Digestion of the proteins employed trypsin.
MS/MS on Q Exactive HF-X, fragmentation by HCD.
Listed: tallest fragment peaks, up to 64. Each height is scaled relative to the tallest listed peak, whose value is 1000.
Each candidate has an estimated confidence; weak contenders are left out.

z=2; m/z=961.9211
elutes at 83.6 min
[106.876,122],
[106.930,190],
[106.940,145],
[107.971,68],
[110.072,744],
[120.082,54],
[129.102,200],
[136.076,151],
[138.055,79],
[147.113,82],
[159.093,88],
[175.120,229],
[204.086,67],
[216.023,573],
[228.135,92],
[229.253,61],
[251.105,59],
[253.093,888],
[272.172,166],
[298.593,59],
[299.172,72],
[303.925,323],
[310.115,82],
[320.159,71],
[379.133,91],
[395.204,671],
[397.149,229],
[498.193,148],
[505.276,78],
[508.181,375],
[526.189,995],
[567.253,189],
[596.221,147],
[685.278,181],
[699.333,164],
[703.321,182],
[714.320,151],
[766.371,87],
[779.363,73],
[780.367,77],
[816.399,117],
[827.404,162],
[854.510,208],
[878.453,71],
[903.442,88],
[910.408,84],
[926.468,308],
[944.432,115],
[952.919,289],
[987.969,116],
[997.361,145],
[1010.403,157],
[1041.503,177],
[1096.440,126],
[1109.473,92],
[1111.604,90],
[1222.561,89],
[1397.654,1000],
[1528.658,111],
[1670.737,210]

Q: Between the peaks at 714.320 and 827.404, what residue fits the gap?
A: The spacing of 113.084 matches leucine or isoleucine (L/I), whose residue mass is 113.084.

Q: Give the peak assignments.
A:
175.120	y1
395.204	y3
567.253	y5
714.320	y6
827.404	y7
926.468	y8
1041.503	y9
1397.654	y12
699.333	y12^2
1670.737	y15
253.093	b2
310.115	b3
397.149	b4
526.189	b5
997.361	b9
1096.440	b10
1528.658	b14
379.133	b4-H2O
508.181	b5-H2O
498.193	a5
952.919	parent-H2O^2
110.072	immonium H
120.082	immonium F
136.076	immonium Y

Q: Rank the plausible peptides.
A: HDGSEPC[Carbamidomethyl]VDVLFGDGYR, probability 99%

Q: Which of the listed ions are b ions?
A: b2, b3, b4, b5, b9, b10 and b14.

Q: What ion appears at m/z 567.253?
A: The peak at m/z 567.253 comes from y5, that is, the last 5 residues (GDGYR), charge 1+.

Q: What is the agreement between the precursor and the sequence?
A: Since the calculated m/z is 961.9205, the error works out to +0.6 ppm.